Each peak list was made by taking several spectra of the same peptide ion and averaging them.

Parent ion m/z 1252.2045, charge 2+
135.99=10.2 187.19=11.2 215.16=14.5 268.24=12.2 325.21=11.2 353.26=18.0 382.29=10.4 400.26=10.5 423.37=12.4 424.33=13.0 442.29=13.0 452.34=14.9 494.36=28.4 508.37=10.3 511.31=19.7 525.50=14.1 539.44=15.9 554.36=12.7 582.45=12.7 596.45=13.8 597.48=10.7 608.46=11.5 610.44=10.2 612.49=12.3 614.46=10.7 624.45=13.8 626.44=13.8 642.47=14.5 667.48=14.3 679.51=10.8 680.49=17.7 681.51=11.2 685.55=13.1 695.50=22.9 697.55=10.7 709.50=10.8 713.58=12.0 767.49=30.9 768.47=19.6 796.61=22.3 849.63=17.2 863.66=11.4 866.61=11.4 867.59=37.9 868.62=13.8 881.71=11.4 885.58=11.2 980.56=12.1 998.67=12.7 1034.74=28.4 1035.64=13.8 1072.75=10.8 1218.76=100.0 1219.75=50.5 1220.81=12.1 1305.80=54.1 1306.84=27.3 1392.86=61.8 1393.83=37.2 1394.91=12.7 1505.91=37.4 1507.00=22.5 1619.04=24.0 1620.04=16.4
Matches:
1) TLVSAGLATALLSSPSPAVSSVAYLK: 99%
Molecular formula: C113H191N27O36; Share of listed intensity explained: 70%; Residues the ladder does not order: T1-L2, V3-L7, T9-A10, P15-S16, P17-A18, S21-V22, Y24-K26
Interpreted peaks:
423.37	y3
494.36	y4
680.49	y6
767.49	y7
866.61	y8
1034.74	y10
1218.76	y12
1305.80	y13
1392.86	y14
1505.91	y15
1619.04	y16
215.16	b2
642.47	b7
713.58	b8
885.58	b10
998.67	b11
849.63	y8-NH3
511.31	b6-H2O
624.45	b7-H2O
695.50	b8-H2O
796.61	b9-H2O
867.59	b10-H2O
980.56	b11-H2O
187.19	a2
614.46	a7
685.55	a8
768.47	y7+i
868.62	b10-H2O+i
1035.64	y10+i
1219.75	y12+i
1306.84	y13+i
1393.83	y14+i
1507.00	y15+i
1620.04	y16+i

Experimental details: Sample source (organism): Zea mays. These are HCD spectra. Expect fragment mass errors of up to 0.5 m/z.